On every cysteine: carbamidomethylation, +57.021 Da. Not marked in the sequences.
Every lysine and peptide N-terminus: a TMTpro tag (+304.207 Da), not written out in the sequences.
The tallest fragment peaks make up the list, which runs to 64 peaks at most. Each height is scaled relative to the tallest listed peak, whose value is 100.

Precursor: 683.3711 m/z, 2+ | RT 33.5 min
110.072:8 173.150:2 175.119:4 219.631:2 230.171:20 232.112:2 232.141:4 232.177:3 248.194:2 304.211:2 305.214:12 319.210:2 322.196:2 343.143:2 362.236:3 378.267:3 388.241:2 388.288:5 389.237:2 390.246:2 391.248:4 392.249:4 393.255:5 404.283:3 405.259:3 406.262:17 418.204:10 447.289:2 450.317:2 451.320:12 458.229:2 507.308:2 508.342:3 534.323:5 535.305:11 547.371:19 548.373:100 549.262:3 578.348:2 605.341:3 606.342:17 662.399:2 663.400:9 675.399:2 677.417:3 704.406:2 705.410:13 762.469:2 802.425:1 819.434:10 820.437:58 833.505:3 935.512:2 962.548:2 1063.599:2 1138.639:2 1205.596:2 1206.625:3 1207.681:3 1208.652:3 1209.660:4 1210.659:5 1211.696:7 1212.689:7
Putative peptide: VLSQTDGEGR, probability 90%
Formula: C50[13C]7H97N15[15N]2O21 | Calculated mass: 1364.7220 Da | Precursor error: +4.1 ppm | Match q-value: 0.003 | Protein match: 1-aminocyclopropane-1-carboxylate oxidase 4 (ACO4, Q06588) | Taxon: Arabidopsis thaliana | Measured neutral mass: 1364.728 Da | Order not fixed by the main ion series: L2-T5, G7-E8
Fragment assignments: 175.119 is y1; 232.141 is y2; 418.204 is y4; 404.283 is b1; 833.505 is b5; 305.214 is cleaved tag

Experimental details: Origin (species): Arabidopsis thaliana. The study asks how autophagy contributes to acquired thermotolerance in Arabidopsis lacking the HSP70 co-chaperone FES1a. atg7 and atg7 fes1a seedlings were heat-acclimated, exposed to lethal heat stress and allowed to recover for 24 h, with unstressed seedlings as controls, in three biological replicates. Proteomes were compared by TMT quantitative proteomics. Peptides were produced with trypsin as the protease. Setup: Q Exactive HF, HCD.